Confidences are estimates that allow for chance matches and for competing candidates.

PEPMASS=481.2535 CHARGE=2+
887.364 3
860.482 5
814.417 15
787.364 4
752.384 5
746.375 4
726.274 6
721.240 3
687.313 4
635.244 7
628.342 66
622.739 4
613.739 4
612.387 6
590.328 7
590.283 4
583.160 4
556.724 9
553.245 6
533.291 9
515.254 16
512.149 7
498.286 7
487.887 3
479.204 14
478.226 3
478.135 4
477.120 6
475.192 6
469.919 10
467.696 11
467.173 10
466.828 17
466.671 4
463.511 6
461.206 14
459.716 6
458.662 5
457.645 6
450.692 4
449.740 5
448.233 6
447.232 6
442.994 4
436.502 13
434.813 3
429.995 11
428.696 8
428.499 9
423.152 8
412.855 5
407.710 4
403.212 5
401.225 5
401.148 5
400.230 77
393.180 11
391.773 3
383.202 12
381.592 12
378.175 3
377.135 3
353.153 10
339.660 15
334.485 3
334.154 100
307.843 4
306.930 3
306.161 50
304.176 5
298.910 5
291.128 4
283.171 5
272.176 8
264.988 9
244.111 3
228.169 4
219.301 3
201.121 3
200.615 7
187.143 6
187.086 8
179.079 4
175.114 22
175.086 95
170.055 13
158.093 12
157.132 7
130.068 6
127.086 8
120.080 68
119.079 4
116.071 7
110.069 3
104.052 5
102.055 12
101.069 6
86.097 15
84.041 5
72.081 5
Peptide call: FWLDPQR [fairly confident]
PTMs: none
Chemical formula: C46H64N12O11
Calculated mass: 960.4818 Da
Error: +11.1 ppm
Explained intensity: 41%
Bonds covered: 5 of 6
Termini: one end was not made by the enzyme
Order not fixed by the main ion series: P5-Q6
Ion assignments: 86.10 -> imm. L/I; 101.07 -> imm. Q; 120.08 -> imm. F; 158.09 -> y1-NH3; 306.16 -> a2; 334.15 -> b2; 383.20 -> y3-NH3; 400.23 -> y3; 407.71 -> y6²⁺; 447.23 -> b3; 515.25 -> y4; 628.34 -> y5; 787.36 -> b6; 814.42 -> y6

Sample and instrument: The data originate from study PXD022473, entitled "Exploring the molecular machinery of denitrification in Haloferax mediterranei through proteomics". organism=Haloferax mediterranei ATCC 33500. Experimental condition: strain: R-4 (ATCC 33500); material: membrane fraction (detergent micelles); genotype: wild type; treatment: anaerobic with 50 mM nitrate (denitrifying); time: 6 days anaerobic incubation; medium: 20% salt water with 0.5% yeast extract; extract: Triton X-100 solubilised membrane proteins; method: reversed-phase peptide LC, positive ESI QTOF, Auto MS/MS. Digestion: trypsin. Spectra were acquired by CID fragmentation.